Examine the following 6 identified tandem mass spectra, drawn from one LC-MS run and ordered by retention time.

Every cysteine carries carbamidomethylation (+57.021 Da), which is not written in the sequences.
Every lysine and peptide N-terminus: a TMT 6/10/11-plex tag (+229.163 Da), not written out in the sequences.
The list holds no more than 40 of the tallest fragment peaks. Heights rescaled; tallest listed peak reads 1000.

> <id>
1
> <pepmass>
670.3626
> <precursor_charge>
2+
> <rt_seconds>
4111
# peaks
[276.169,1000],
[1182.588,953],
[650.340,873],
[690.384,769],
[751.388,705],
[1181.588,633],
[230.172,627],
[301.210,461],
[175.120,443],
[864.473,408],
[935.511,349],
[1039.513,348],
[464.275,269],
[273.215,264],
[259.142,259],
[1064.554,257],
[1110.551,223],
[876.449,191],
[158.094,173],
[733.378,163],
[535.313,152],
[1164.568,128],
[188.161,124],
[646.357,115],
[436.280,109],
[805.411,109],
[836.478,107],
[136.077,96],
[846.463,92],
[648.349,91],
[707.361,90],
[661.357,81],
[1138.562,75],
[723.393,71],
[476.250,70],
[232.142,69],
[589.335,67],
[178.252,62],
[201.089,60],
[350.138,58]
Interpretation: AYADTLAETR
Confidence in the match: 0.99
Runners-up: none
Chemical formula: C55[13C]4H95N14[15N]O20
Bond coverage: 9 of 9
Protein: Trigger factor domain protein (Dhaf_0732, B8FW10)
Protein positions: 199-208
Precursor neutral mass: 1338.711 Da
Assignments: 136.077: immonium Y | 158.094: y(1)-NH3 | 175.120: y(1) | 201.089: int AE | 230.172: intact tag | 259.142: y(2)-NH3 | 273.215: a(1) | 276.169: y(2) | 301.210: b(1) | 350.138: int YAD | 436.280: a(2) | 464.275: b(2) | 476.250: y(4) | 535.313: b(3) | 589.335: y(5) | 650.340: b(4) | 661.357: precursor-H2O^2+ | 690.384: y(6) | 723.393: a(5) | 733.378: b(5)-H2O | 751.388: b(5) | 805.411: y(7) | 836.478: a(6) | 846.463: b(6)-H2O | 864.473: b(6) | 876.449: y(8) | 935.511: b(7) | 1039.513: y(9) | 1064.554: b(8)

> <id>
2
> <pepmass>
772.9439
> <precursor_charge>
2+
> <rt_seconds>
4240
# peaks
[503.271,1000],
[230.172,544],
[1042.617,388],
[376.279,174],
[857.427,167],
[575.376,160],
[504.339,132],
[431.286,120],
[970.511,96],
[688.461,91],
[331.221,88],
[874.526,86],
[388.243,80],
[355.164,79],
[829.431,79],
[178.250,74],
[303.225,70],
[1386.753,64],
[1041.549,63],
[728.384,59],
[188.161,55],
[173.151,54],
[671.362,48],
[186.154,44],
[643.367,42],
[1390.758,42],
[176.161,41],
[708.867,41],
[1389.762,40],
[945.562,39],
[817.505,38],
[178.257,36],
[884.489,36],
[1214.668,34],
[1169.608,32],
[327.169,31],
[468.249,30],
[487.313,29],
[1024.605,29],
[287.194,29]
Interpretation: TGDPAGELAQK
Confidence in the match: 0.99
Runners-up: none
Chemical formula: C61[13C]8H115N15[15N]2O22
Bond coverage: 10 of 10
Protein: Transcriptional regulator, MerR family (Dhaf_1083, B8FZR9)
Protein positions: 183-193
Precursor neutral mass: 1543.873 Da
Assignments: 230.172: intact tag | 303.225: a(1) | 331.221: b(1) | 355.164: int PAGE | 376.279: y(1) | 388.243: b(2) | 468.249: int PAGEL | 487.313: y(2)-NH3 | 503.271: b(3) | 504.339: y(2) | 575.376: y(3) | 643.367: a(5) | 671.362: b(5) | 688.461: y(4) | 728.384: b(6) | 817.505: y(5) | 829.431: a(7) | 857.427: b(7) | 874.526: y(6) | 945.562: y(7) | 970.511: b(8) | 1024.605: y(8)-H2O | 1041.549: b(9) | 1042.617: y(8) | 1169.608: b(10) | 1214.668: y(10)

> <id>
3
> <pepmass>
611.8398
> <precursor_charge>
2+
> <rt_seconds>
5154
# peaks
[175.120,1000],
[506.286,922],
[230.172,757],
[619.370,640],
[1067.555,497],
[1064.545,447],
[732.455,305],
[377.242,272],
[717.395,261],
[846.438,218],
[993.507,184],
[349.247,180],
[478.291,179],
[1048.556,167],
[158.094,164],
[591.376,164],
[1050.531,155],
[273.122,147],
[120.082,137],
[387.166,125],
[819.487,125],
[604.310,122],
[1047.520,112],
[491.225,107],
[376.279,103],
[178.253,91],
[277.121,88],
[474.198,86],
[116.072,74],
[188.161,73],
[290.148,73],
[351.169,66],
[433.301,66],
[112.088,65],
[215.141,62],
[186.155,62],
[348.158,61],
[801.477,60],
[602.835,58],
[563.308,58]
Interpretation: FEILSNDR
Confidence in the match: 0.99
Runners-up: none
Chemical formula: C51[13C]4H88N13[15N]O17
Bond coverage: 7 of 7
Protein: Helicase domain protein (Dhaf_0637, B8FV56)
Protein positions: 179-186
Precursor neutral mass: 1221.665 Da
Assignments: 112.088: immonium R-NH3 | 120.082: immonium F | 158.094: y(1)-NH3 | 175.120: y(1) | 230.172: intact tag | 273.122: y(2)-NH3 | 290.148: y(2) | 349.247: a(1) | 377.242: b(1) | 387.166: y(3)-NH3 | 474.198: y(4)-NH3 | 478.291: a(2) | 491.225: y(4) | 506.286: b(2) | 591.376: a(3) | 602.835: precursor-H2O^2+ | 604.310: y(5) | 619.370: b(3) | 717.395: y(6) | 732.455: b(4) | 801.477: b(5)-H2O | 819.487: b(5) | 846.438: y(7) | 1048.556: b(7)

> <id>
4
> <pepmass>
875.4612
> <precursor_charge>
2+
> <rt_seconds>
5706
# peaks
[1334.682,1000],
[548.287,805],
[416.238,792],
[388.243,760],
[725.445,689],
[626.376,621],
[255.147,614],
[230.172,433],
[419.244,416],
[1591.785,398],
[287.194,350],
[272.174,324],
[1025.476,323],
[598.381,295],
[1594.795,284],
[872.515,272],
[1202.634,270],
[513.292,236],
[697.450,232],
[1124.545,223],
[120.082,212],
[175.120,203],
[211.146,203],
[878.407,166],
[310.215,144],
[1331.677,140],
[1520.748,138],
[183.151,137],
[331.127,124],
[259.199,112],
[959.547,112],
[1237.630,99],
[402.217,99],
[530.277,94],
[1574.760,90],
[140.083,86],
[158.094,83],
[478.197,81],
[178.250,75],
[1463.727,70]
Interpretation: GEPLVFSQDEFPR
Confidence in the match: 0.99
Runners-up: none
Chemical formula: C77[13C]4H121N18[15N]O24
Bond coverage: 11 of 12
Protein: Acetyl-CoA acetyltransferase (Dhaf_2857, B8FXG1)
Protein positions: 209-221
Precursor neutral mass: 1748.908 Da
Assignments: 120.082: immonium F | 158.094: y(1)-NH3 | 175.120: y(1) | 183.151: int PL-CO | 211.146: int PL | 230.172: intact tag | 255.147: y(2)-NH3 | 259.199: a(1) | 272.174: y(2) | 287.194: b(1) | 310.215: int PLV | 331.127: int SQD | 388.243: a(2) | 402.217: y(3)-NH3 | 416.238: b(2) | 419.244: y(3) | 478.197: int FSQD | 513.292: b(3) | 530.277: y(4)-H2O | 548.287: y(4) | 598.381: a(4) | 626.376: b(4) | 697.450: a(5) | 725.445: b(5) | 872.515: b(6) | 878.407: y(7) | 959.547: b(7) | 1025.476: y(8) | 1124.545: y(9) | 1202.634: b(9) | 1237.630: y(10) | 1331.677: b(10) | 1334.682: y(11) | 1463.727: y(12)

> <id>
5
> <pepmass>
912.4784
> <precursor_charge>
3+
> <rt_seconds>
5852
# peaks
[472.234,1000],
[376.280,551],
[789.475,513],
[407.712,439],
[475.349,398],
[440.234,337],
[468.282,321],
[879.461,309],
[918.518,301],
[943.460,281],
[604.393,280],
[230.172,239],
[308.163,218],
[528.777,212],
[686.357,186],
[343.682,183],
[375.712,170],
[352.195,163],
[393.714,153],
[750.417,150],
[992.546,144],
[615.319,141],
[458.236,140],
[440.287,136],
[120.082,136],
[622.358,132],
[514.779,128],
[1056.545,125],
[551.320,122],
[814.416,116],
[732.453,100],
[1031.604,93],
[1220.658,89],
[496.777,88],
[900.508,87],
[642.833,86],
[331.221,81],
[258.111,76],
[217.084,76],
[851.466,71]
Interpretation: THM[Oxidation]AQEILDGFDTLEGQEVK
Confidence in the match: 0.99
Runners-up: none
Chemical formula: C113[13C]8H193N27[15N]2O40S
Bond coverage: 15 of 19
Protein: Lysine--tRNA ligase (lysS, B8FZE8)
Protein positions: 33-52
Precursor neutral mass: 2734.413 Da
Assignments: 120.082: immonium F | 217.084: int DT | 230.172: intact tag | 258.111: int QE | 308.163: b(3)^2+ | 331.221: b(1) | 343.682: b(4)^2+ | 376.280: y(1) | 407.712: b(5)^2+ | 440.287: a(2) | 468.282: b(2) | 472.234: b(6)^2+ | 475.349: y(2) | 528.777: b(7)^2+ | 551.320: b(3)-CH4SO | 604.393: y(3) | 615.319: b(3) | 622.358: b(4)-CH4SO | 642.833: b(9)^2+ | 686.357: b(4) | 732.453: y(4) | 750.417: b(5)-CH4SO | 789.475: y(5) | 814.416: b(5) | 879.461: b(6)-CH4SO | 900.508: y(6)-H2O | 918.518: y(6) | 943.460: b(6) | 992.546: b(7)-CH4SO | 1031.604: y(7) | 1056.545: b(7) | 1220.658: b(9)-CH4SO

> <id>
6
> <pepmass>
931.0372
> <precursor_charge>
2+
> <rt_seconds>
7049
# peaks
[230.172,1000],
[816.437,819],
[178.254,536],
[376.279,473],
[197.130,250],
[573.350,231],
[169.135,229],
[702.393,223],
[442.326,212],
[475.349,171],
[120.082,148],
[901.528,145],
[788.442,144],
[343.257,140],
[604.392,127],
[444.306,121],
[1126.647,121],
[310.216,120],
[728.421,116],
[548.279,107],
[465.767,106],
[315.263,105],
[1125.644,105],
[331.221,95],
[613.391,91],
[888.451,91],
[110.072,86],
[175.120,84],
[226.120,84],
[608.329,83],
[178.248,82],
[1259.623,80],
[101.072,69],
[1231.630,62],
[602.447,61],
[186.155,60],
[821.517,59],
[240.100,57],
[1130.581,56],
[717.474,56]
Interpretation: LNGVDCIEELLK
Confidence in the match: 0.99
Runners-up: none
Chemical formula: C76[13C]8H143N17[15N]2O25S
Bond coverage: 7 of 11
Protein: Stage 0 sporulation protein A homolog (Dhaf_1194, B8G137)
Protein positions: 63-74
Precursor neutral mass: 1860.060 Da
Assignments: 230.172: intact tag | 315.263: a(1) | 343.257: b(1) | 376.279: y(1) | 602.447: y(3) | 613.391: b(4) | 728.421: b(5) | 888.451: b(6) | 1130.581: b(8) | 1231.630: a(9) | 1259.623: b(9)

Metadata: Species: Desulfitobacterium hafniense DCB-2. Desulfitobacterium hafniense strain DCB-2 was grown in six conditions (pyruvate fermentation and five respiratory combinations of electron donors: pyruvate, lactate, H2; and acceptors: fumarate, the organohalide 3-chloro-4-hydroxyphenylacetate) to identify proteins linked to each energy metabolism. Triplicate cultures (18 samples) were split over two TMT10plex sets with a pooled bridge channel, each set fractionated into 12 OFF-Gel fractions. Experimental condition: strain: DCB-2; material: cells; extract: OFF-Gel peptide fraction; fraction: 01. The proteins had been digested by trypsin. The measurements used Orbitrap Fusion Lumos as the mass spectrometer and HCD for fragmentation.